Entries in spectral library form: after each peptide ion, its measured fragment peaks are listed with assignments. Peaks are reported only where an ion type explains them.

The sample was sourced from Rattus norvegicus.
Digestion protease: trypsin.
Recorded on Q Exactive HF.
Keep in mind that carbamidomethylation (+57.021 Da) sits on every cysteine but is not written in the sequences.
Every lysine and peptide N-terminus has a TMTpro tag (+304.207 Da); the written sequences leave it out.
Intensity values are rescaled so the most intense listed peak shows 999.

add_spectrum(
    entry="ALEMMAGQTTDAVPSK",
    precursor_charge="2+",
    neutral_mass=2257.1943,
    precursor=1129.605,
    m_z=[305.2144, 348.2566, 376.2515, 451.3200, 461.3407, 489.3356, 538.3521, 590.3831, 617.3972, 618.3782, 635.4048, 721.4241, 734.4735, 749.4189, 805.5104, 852.4641, 880.4590, 920.5372, 923.5010, 951.4964, 1008.5182, 1021.5857, 1108.5818, 1122.6333, 1136.5767, 1219.6128, 1237.6250, 1250.6948, 1307.7134, 1320.6615, 1338.6727, 1378.7500, 1436.6752, 1453.6993, 1496.7419, 1506.7269, 1509.7914, 1524.7368, 1595.8099, 1605.7946, 1623.8048, 1640.8308],
    intensity=[42, 20, 114, 100, 12, 82, 29, 18, 19, 171, 999, 22, 89, 205, 94, 28, 223, 36, 14, 214, 89, 40, 21, 48, 129, 17, 75, 11, 52, 24, 21, 34, 15, 176, 16, 15, 22, 186, 31, 16, 222, 16],
    ion=["intact tag", "a1+", "b1+", "y1+", "a2+", "b2+", "y2+", "a3+", "y3-H2O+", "b3+", "y3+", "a4+", "y4+", "b4+", "y5+", "a5+", "b5+", "y6+", "a6+", "b6+", "b7+", "y7+", "a8+", "y8+", "b8+", "b9-H2O+", "b9+", "y9+", "y10+", "b10-H2O+", "b10+", "y11+", "b11-NH3+", "b11+", "a12+", "b12-H2O+", "y12+", "b12+", "a13+", "b13-H2O+", "b13+", "y13+"]
)
Assignment confidence: very high, 99%

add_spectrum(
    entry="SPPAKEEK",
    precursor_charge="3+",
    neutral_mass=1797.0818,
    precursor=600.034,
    m_z=[305.2145, 364.2517, 392.2466, 451.3202, 580.3628, 709.4100, 1309.7983, 1347.7737, 1406.8507, 1798.0901],
    intensity=[162, 60, 350, 232, 51, 62, 127, 41, 793, 999],
    ion=["intact tag", "a1+", "b1+", "y1+", "y2+", "y3+", "y6+", "b7+", "y7+", "precursor+"]
)
Assignment confidence: very high, 99%

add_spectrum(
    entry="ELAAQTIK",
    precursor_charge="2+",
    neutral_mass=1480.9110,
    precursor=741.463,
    m_z=[305.2146, 406.2622, 434.2572, 451.3202, 519.3464, 547.3416, 564.4041, 590.3836, 618.3787, 661.4207, 665.4523, 689.4158, 732.4589, 732.9515, 775.5003, 776.4877, 789.4792, 793.5107, 817.4745, 864.5477, 890.5287, 900.5109, 918.5221, 935.5851, 1003.6131, 1013.5951, 1031.6078, 1048.6705, 1481.9207],
    intensity=[68, 34, 184, 247, 24, 131, 106, 20, 178, 14, 124, 155, 33, 24, 44, 28, 28, 85, 155, 119, 14, 59, 128, 91, 16, 66, 86, 77, 999],
    ion=["intact tag", "a1+", "b1+", "y1+", "a2+", "b2+", "y2+", "a3+", "b3+", "a4+", "y3+", "b4+", "precursor-H2O++", "precursor-NH3++", "y4-H2O+", "y4-NH3+", "a5+", "y4+", "b5+", "y5+", "a6+", "b6-H2O+", "b6+", "y6+", "a7+", "b7-H2O+", "b7+", "y7+", "precursor+"]
)
Assignment confidence: very high, 99%

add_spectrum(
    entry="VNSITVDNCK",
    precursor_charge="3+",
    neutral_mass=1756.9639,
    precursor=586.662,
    m_z=[173.1285, 197.1286, 201.1234, 215.1028, 215.1392, 230.0773, 305.2146, 316.1507, 376.2880, 390.1077, 404.2831, 451.3201, 490.3324, 518.3261, 577.3632, 594.3246, 605.3578, 611.3505, 690.4474, 700.4318, 708.3671, 718.4420, 725.3942, 791.4924, 801.4786, 819.4893, 822.4100, 823.3939, 840.4200, 900.5483, 918.5588, 922.4615, 939.4892, 1023.5108, 1033.5844, 1040.5363],
    intensity=[185, 16, 63, 24, 15, 37, 122, 48, 36, 18, 212, 435, 15, 348, 143, 28, 999, 330, 163, 77, 73, 313, 186, 16, 488, 500, 23, 205, 276, 32, 23, 44, 67, 43, 59, 46],
    ion=["int(SI-CO)", "int(IT-H2O)", "int(SI)", "int(VD)", "int(IT)", "int(DN)", "intact tag", "int(TVD)", "a1+", "int(DNC)", "b1+", "y1+", "a2+", "b2+", "a3+", "y2-NH3+", "b3+", "y2+", "a4+", "b4-H2O+", "y3-NH3+", "b4+", "y3+", "a5+", "b5-H2O+", "b5+", "y4-H2O+", "y4-NH3+", "y4+", "b6-H2O+", "b6+", "y5-NH3+", "y5+", "y6-NH3+", "b7+", "y6+"]
)
Assignment confidence: very high, 99%

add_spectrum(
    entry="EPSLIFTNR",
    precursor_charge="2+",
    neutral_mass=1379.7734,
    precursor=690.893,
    m_z=[120.0808, 175.1190, 272.1355, 305.2146, 406.2623, 434.2572, 537.2775, 618.3419, 731.4259, 844.5108, 930.5036, 947.5311, 991.5797, 1380.7845],
    intensity=[208, 163, 48, 103, 83, 238, 46, 54, 174, 114, 61, 652, 32, 999],
    ion=["Imm-F", "y1+", "y2-NH3+", "intact tag", "a1+", "b1+", "y4+", "b3+", "b4+", "b5+", "y8-NH3+", "y8+", "b6+", "precursor+"]
)
Assignment confidence: very high, 99%